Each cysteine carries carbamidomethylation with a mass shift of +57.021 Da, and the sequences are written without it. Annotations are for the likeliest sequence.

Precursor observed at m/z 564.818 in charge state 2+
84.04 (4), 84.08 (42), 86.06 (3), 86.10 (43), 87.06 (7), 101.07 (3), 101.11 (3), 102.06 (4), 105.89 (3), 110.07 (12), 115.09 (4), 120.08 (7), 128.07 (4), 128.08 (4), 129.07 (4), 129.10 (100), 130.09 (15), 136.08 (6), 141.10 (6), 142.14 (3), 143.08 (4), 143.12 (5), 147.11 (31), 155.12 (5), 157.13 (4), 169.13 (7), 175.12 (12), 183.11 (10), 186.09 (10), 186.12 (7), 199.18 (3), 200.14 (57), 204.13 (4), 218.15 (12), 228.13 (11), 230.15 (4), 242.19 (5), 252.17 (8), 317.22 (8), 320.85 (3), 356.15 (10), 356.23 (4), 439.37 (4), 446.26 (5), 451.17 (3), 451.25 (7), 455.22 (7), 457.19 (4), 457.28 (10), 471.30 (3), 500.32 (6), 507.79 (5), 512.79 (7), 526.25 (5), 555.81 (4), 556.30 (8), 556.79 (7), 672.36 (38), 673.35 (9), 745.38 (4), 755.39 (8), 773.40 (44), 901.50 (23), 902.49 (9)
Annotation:
147.11	y1
218.15	y2
317.22	y3
446.26	y4
672.36	y6
773.40	y7
901.50	y8
451.25	y8(2+)
507.79	y9(2+)
228.13	b2
356.23	b3
457.28	b4
129.10	y1-18
130.09	y1-17
755.39	y7-18
87.06	a1
200.14	a2
555.81	precursor-18(2+)
556.30	precursor-17(2+)
230.15	internal KT
242.19	internal LK
356.15	internal PEE
455.22	internal PEEV
457.19	internal TPEE
526.25	internal PEEVA
84.04	E-18 immonium
84.08	K-17 immonium
86.10	L/I immonium
101.11	K immonium
102.06	E immonium
Match: NLKTPEEVAK
How sure: 0.99
Alternatives: none
PTMs: none
Elemental formula: C49H85N13O17
Theoretical neutral mass: 1127.6186 Da
Intensity explained: 73%
Cleavages seen: 8 of 9
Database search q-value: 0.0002
From protein: Small ribosomal subunit protein uS5 (rpsE, B0MGV4)
Protein positions: 149-158
Species: Anaerostipes caccae
Order taken from the database: P5-E6

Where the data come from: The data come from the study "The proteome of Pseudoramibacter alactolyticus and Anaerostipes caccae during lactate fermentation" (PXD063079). Species in the dataset: Anaerostipes caccae and Pseudoramibacter alactolyticus. Experimental condition: material: cells; time: mid-exponential phase. The protease used was trypsin. Peptides were fragmented with HCD and the spectra were recorded on Q Exactive.